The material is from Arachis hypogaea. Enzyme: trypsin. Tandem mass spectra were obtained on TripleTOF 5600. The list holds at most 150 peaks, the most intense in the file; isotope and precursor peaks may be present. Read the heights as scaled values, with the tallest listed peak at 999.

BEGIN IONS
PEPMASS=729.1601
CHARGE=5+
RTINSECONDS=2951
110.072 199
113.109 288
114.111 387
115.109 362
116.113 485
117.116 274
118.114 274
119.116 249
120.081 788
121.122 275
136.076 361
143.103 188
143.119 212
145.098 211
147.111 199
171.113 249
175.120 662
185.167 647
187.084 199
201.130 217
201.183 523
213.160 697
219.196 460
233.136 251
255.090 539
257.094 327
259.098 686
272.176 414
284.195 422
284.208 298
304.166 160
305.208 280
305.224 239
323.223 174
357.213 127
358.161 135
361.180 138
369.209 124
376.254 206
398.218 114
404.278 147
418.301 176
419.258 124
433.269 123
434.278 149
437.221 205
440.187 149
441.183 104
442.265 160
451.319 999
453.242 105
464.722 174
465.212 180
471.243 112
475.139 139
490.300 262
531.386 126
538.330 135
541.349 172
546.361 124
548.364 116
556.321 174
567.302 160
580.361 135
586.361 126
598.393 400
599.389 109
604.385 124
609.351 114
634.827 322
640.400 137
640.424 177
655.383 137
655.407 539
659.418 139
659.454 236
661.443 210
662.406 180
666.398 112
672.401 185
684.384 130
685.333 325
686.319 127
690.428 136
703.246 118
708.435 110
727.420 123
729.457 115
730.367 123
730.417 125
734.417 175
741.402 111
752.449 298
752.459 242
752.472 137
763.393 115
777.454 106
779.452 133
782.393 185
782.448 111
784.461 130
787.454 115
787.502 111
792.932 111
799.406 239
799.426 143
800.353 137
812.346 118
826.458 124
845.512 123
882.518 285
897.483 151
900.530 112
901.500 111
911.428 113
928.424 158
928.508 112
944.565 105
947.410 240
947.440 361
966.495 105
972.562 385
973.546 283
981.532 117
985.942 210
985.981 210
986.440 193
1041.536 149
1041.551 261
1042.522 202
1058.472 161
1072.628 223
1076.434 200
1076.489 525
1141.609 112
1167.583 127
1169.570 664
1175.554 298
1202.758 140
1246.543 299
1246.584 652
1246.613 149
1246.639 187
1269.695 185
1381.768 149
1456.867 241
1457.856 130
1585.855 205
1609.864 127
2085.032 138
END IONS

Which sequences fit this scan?
[iTRAQ8plex]-NHQDELQVIDDEDDLVMLEGNMEGFK[iTRAQ8plex] (high, 99%)

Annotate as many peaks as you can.
451.32 -> y1, 598.39 -> y2, 655.41 -> y3, 784.46 -> y4, 419.26 -> b1, 556.32 -> b2, 684.38 -> b3, 799.41 -> b4, 464.72 -> b5(2+), 1041.54 -> b6, 1169.57 -> b7, 634.83 -> b8(2+), 928.42 -> b13(2+), 985.94 -> b14(2+), 897.48 -> y5-H2O, 911.43 -> b5-NH3, 110.07 -> imm. H, 113.11 -> reporter, 114.11 -> reporter, 115.11 -> reporter, 116.11 -> reporter, 117.12 -> reporter, 118.11 -> reporter, 119.12 -> reporter, 121.12 -> reporter, 986.44 -> b14(2+) M+1